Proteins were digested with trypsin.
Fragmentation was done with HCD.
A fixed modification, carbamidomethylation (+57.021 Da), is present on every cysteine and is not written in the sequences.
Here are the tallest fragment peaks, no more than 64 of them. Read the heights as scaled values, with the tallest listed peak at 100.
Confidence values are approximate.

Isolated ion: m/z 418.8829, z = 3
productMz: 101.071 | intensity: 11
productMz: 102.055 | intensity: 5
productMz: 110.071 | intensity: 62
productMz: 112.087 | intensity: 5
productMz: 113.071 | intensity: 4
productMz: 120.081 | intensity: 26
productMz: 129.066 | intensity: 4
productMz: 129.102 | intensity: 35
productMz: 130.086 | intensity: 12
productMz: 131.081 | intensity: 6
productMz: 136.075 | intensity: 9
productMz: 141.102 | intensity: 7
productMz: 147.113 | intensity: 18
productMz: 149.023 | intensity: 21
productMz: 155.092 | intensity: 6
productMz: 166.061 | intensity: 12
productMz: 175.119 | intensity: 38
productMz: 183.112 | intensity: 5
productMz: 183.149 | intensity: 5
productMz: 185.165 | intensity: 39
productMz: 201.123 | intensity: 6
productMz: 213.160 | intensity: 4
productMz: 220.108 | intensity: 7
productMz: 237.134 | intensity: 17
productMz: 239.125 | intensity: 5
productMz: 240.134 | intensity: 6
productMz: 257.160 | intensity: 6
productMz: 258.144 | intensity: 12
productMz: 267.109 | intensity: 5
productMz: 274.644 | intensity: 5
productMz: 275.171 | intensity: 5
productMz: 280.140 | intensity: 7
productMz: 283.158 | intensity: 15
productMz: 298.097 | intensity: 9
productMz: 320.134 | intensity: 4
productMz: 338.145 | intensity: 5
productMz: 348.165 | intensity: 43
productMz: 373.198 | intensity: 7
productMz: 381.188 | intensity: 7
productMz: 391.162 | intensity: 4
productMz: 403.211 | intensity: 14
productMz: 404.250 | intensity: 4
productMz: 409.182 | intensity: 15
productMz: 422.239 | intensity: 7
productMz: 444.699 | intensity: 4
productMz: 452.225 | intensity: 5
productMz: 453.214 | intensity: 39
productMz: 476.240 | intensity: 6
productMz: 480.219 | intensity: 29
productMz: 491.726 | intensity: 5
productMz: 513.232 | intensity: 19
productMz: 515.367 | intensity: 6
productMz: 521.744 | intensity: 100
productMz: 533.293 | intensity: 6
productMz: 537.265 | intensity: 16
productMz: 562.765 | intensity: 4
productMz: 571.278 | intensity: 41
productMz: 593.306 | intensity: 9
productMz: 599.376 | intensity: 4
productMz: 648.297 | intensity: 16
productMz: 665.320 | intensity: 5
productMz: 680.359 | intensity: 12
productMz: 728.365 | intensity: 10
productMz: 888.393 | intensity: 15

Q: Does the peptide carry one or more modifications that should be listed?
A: The answer is no.

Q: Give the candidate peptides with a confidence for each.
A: IVHCWRPMR
Confidence: very high
Not ruled out: none in contention

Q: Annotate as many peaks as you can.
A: 521.744 [y7 2+]; 110.071 [Imm-H]; 348.165 [y7 3+]; 571.278 [y8 2+]; 185.165 [a2]; 453.214 [y6 2+]; 175.119 [y1]; 513.232 [y7-NH3 2+]; 237.134 [VH internal]; 888.393 [y6-NH3]; 403.211 [y3]; 728.365 [y5-NH3]; 298.097 [HC internal]; 381.188 [y8 3+]; 373.198 [y5 2+]; 112.087 [Imm-R-NH3]; 444.699 [y6-NH3 2+]; 562.765 [y8-NH3 2+]; 213.160 [b2]